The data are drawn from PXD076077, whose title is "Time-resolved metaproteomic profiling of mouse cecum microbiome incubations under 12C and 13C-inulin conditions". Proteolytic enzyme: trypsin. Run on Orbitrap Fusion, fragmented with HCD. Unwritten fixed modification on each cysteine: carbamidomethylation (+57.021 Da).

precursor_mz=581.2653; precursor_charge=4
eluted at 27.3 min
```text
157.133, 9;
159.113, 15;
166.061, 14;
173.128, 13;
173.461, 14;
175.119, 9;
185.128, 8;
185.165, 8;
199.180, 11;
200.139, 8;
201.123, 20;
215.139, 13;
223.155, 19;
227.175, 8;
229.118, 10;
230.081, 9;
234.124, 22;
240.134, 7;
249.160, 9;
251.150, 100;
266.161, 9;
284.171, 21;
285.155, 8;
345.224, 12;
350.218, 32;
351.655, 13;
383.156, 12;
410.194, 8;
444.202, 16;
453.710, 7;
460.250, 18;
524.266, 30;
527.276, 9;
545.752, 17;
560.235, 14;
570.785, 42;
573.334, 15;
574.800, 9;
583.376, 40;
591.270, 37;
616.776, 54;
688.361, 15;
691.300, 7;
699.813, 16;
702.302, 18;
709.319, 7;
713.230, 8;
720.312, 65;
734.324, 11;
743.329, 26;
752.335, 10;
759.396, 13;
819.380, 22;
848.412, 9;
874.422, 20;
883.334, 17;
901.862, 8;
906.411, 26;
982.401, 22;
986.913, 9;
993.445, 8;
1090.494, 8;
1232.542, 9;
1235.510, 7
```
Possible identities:
  LHVGICGEHGGDPSSVEFCHK [near certain, 99%]
Modifications: only the fixed ones
Formula: C98H148N30O32S2
Calculated monoisotopic mass: 2321.0317 Da
Precursor mass error: +0.2 ppm
Bond coverage: 11 of 20
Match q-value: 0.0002
Measured neutral mass: 2321.032 Da
Order not shown by the fragments: L1-H2, G4-I5, C6-D12, H20-K21
Assigned peaks:
m/z 201.12: int(VE-CO)
m/z 223.16: a2
m/z 229.12: int(VE)
m/z 251.15: b2
m/z 266.16: y2-H2O
m/z 284.17: y2
m/z 350.22: b3
m/z 351.66: y5-H2O²⁺
m/z 410.19: y6²⁺
m/z 444.20: y3
m/z 453.71: y7²⁺
m/z 545.75: y9²⁺
m/z 591.27: y4
m/z 616.78: b12²⁺
m/z 691.30: y19³⁺
m/z 699.81: b14-H2O²⁺
m/z 702.30: y5-H2O
m/z 720.31: y5
m/z 743.33: b15-H2O²⁺
m/z 752.34: b15²⁺
m/z 819.38: y6
m/z 848.41: b8-H2O
m/z 901.86: y16²⁺
m/z 906.41: y7
m/z 986.91: y18²⁺
m/z 993.45: y8
m/z 1090.49: y9
m/z 1232.54: b12